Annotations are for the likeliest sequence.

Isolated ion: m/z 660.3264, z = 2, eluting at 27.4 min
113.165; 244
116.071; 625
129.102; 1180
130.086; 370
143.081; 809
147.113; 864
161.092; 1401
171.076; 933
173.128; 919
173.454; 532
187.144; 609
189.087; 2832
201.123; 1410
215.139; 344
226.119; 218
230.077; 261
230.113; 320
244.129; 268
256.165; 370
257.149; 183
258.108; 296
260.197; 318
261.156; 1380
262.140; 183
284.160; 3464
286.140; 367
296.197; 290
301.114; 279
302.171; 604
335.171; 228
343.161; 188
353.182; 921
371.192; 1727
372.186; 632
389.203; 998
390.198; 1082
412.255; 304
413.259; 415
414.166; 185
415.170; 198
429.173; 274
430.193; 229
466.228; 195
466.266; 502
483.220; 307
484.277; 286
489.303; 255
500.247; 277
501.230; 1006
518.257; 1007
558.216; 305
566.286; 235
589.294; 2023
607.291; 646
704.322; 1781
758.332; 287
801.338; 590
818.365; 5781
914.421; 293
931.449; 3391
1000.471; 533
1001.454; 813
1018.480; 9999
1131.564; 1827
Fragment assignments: 147.113: y1 +K, 261.156: y2 +N, 390.198: y3 +E, 518.257: y4 +Q, 589.294: y5 +A, 704.322: y6 +D, 818.365: y7 +N, 931.449: y8 +L, 466.228: y8^2, 1018.480: y9 +S, 1131.564: y10 +I, 566.286: y10^2, 189.087: b2 +ST, 302.171: b3 +I, 389.203: b4 +S, 129.102: y1-H2O, 130.086: y1-NH3, 244.129: y2-NH3, 372.186: y3-H2O, 500.247: y4-H2O, 501.230: y4-NH3, 801.338: y7-NH3, 914.421: y8-NH3, 1000.471: y9-H2O, 1001.454: y9-NH3, 171.076: b2-H2O, 284.160: b3-H2O, 371.192: b4-H2O, 484.277: b5-H2O, 161.092: a2, 173.128: int. IS-CO, 187.144: int. TI-CO, 201.123: int. IS, 215.139: int. TI, 230.077: int. ND, 230.113: int. QE-CO, 258.108: int. QE, 301.114: int. NDA, 343.161: int. LND, 429.173: int. NDAQ, 430.193: int. SLND
Peptide call: STISLNDAQENK
Confidence: almost certain
Elemental formula: C53H90N16O23
Error: +1.3 ppm
Bonds covered: 10 of 11
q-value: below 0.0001
Taxon: Sulfurospirillum multivorans
Observed mass: 1318.638 Da
Order not fixed by the main ion series: S1-T2

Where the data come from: Species listed for the study: Sulfurospirillum multivorans and Sulfurospirillum cavolei NBRC 109482. Experimental condition: material: cells; extract: crude extract, short SDS gel cleanup. The peptides result from digestion with trypsin. MS2 spectra: HCD, acquired on Orbitrap Fusion.